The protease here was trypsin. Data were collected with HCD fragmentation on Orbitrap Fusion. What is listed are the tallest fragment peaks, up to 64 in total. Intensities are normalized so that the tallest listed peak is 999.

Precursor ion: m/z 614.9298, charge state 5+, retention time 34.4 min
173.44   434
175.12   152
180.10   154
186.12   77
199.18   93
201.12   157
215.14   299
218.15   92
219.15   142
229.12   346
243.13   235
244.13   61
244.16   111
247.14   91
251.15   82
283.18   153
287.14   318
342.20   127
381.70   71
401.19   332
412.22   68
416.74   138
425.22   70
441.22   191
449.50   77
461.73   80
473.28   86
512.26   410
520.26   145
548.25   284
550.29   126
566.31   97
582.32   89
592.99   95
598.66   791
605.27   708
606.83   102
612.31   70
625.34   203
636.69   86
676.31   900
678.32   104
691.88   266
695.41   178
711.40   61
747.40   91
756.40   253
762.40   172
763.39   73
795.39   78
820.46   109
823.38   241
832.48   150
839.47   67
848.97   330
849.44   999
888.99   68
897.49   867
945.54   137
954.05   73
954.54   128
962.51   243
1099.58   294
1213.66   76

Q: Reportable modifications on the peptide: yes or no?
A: Yes, modified as follows: an acetaldehyde adduct on the N-terminus and oxidation on M2.

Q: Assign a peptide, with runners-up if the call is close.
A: (+26)-IM(ox)NFGAFVEILPGKEGLLHISHIAHER
Certainty: 0.90

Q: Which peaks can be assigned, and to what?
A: 849.44 = y7, 676.31 = b6, 897.49 = y16^2+, 598.66 = y16^3+, 605.27 = b5, 512.26 = y4, 229.12 = internal VE, 401.19 = b3, 848.97 = y15^2+, 287.14 = b2, 215.14 = internal EI-28, 1099.58 = y9, 548.25 = b4, 691.88 = y12^2+, 756.40 = y13^2+, 962.51 = y8, 823.38 = b7, 243.13 = internal EI, 625.34 = y5, 441.22 = y3, 762.40 = y6, 201.12 = internal IS, 283.18 = internal PGK, 175.12 = y1, 520.26 = a4, 219.15 = internal FV-28, 342.20 = internal VEI, 550.29 = y9^2+, 820.46 = y14^2+, 606.83 = y10^2+, 566.31 = y15^3+, 747.40 = y13-18^2+, 247.14 = internal FV, 582.32 = internal PGKEGL, 251.15 = internal LH, 795.39 = a7, 186.12 = internal GK, 1213.66 = b11-64, 381.70 = y6^2+, 425.22 = y7^2+, 612.31 = b6-64, 412.22 = internal PGKE, 888.99 = y16-17^2+

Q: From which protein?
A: Polyribonucleotide nucleotidyltransferase (pnp, Q18BI4), residues 634 to 660.

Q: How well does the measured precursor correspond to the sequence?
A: Against the calculated m/z of 614.9317, the error is -3.1 ppm.

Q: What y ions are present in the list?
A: y1, y3, y4, y5, y6, y7, y8, y9, y10, y12, y13, y14, y15 and y16.

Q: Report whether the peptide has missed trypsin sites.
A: Yes; the enzyme missed 1, after K14.